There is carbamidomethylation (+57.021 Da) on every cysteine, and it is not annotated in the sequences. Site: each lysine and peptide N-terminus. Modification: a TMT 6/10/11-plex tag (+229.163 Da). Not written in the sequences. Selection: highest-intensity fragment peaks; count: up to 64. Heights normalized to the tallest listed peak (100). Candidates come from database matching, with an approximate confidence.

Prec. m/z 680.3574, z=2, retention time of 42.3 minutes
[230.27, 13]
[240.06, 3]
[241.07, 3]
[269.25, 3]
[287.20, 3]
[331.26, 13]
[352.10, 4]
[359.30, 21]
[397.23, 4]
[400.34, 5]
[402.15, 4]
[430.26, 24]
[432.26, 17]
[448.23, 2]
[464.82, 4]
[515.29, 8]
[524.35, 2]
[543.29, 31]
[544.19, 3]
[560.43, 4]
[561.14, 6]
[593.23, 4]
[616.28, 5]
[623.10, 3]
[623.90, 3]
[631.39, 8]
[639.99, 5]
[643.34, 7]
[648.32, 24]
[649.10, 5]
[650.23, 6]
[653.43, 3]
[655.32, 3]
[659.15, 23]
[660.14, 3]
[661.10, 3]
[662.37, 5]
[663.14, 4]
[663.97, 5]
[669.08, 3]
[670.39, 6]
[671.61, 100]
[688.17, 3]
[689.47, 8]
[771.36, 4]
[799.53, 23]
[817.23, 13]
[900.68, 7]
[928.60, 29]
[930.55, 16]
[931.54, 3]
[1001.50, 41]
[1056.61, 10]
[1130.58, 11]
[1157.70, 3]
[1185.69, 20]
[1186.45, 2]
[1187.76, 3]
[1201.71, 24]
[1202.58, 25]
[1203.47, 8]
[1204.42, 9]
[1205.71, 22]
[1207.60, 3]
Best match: EALQQEQER
ID confidence: near certain
Runners-up: none in contention
Formula: C53[13C]4H95N16[15N]O21
Backbone bonds with an ion: 8 of 8
Neutral mass: 1358.700 Da
Order not shown by the fragments: none
Peak assignments:
[230.27, 13] "unknown"
[240.06, 3] "unknown"
[241.07, 3] "unknown"
[269.25, 3] "unknown"
[287.20, 3] "y2-NH3"
[331.26, 13] "a1"
[352.10, 4] "unknown"
[359.30, 21] "b1"
[397.23, 4] "unknown"
[400.34, 5] "unknown"
[402.15, 4] "unknown"
[430.26, 24] "b2"
[432.26, 17] "y3"
[448.23, 2] "unknown"
[464.82, 4] "unknown"
[515.29, 8] "unknown"
[524.35, 2] "unknown"
[543.29, 31] "b3"
[544.19, 3] "b3 isotope"
[560.43, 4] "unknown"
[561.14, 6] "unknown"
[593.23, 4] "unknown"
[616.28, 5] "unknown"
[623.10, 3] "unknown"
[623.90, 3] "unknown"
[631.39, 8] "unknown"
[639.99, 5] "unknown"
[643.34, 7] "unknown"
[648.32, 24] "unknown"
[649.10, 5] "unknown"
[650.23, 6] "unknown"
[653.43, 3] "b4-H2O"
[655.32, 3] "unknown"
[659.15, 23] "unknown"
[660.14, 3] "unknown"
[661.10, 3] "unknown"
[662.37, 5] "unknown"
[663.14, 4] "unknown"
[663.97, 5] "unknown"
[669.08, 3] "unknown"
[670.39, 6] "unknown"
[671.61, 100] "precursor-H2O 2+"
[688.17, 3] "unknown"
[689.47, 8] "y5"
[771.36, 4] "unknown"
[799.53, 23] "b5"
[817.23, 13] "unknown"
[900.68, 7] "unknown"
[928.60, 29] "b6"
[930.55, 16] "y7"
[931.54, 3] "y7 isotope"
[1001.50, 41] "y8"
[1056.61, 10] "b7"
[1130.58, 11] "unknown"
[1157.70, 3] "a8"
[1185.69, 20] "b8"
[1186.45, 2] "unknown"
[1187.76, 3] "unknown"
[1201.71, 24] "unknown"
[1202.58, 25] "unknown"
[1203.47, 8] "unknown"
[1204.42, 9] "unknown"
[1205.71, 22] "unknown"
[1207.60, 3] "unknown"

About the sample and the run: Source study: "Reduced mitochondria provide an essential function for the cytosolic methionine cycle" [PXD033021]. The biological source of the sample is Paratrimastix pyriformis. Sample details: material: cells; tmt channels: differential centrifugation subcellular fractions (LOPIT). Enzyme used for proteolysis: trypsin. Instrument = Orbitrap Fusion; fragmentation = CID. Fragment masses are of low resolution, good to about 0.5 m/z.